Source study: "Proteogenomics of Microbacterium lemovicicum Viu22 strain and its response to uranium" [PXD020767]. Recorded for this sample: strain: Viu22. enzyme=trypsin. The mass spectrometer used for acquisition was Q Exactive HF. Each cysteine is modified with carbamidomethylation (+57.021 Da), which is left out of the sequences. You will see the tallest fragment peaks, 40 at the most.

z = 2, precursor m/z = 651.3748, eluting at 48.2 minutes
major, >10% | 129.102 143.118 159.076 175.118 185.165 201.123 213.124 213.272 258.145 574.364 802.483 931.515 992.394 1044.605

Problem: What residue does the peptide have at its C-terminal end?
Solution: The residue is arginine (R).

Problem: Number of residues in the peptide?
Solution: Length: 12 residues.

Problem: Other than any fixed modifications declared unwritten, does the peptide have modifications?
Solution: Modifications to report: none.

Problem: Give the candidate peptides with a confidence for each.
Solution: SAVIEVEGLTKR [high, 99%]

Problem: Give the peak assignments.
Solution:
y(1): 175.118
y(5): 574.364
y(7): 802.483
y(8): 931.515
y(9): 1044.605
b(2): 159.076
b(3): 258.145

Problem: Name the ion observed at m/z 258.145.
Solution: At m/z 258.145 the ion is b(3), which denotes the first 3 residues (SAV), charge 1+.